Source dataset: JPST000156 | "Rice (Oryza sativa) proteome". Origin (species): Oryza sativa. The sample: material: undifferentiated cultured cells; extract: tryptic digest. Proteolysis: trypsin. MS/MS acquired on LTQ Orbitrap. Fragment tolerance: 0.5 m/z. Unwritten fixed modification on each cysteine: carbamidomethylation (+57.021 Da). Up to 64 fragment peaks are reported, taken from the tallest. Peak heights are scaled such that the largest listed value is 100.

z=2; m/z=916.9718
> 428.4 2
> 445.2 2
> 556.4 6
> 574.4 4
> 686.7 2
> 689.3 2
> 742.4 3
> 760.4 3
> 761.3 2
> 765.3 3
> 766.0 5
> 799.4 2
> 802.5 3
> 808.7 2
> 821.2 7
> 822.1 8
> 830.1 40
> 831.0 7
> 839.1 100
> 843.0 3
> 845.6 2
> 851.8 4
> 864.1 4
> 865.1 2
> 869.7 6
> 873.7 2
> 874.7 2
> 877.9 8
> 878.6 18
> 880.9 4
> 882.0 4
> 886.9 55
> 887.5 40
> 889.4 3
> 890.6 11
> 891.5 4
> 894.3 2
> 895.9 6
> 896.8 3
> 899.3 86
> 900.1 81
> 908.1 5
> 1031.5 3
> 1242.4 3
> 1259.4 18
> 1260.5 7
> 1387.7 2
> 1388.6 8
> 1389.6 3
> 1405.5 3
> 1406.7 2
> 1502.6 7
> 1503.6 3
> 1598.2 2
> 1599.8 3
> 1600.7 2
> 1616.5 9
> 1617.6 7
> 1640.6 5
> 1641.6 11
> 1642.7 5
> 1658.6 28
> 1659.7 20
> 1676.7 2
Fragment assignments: {"574.4": "y4", "765.3": "y13^2+", "839.1": "y14^2+", "1031.5": "b9", "1259.4": "b11", "1388.6": "b12", "1502.6": "b13", "1658.6": "b14", "1242.4": "b11-NH3", "1640.6": "b14-H2O", "1641.6": "b14-NH3", "760.4": "a7", "889.4": "a8", "830.1": "b14^2+ or y14-H2O^2+", "899.3": "b8-H2O or y7-NH3", "1260.5": "b11 M+1", "1389.6": "b12 M+1", "1503.6": "b13 M+1", "1642.7": "b14-NH3 M+1", "1659.7": "b14 M+1"}
Plausible peptides:
- RFASINVENVEENRR, 99%
Modifications: none; Formula: C76H125N27O26; Precursor mass error: +0.1 ppm; Explained intensity: 51%; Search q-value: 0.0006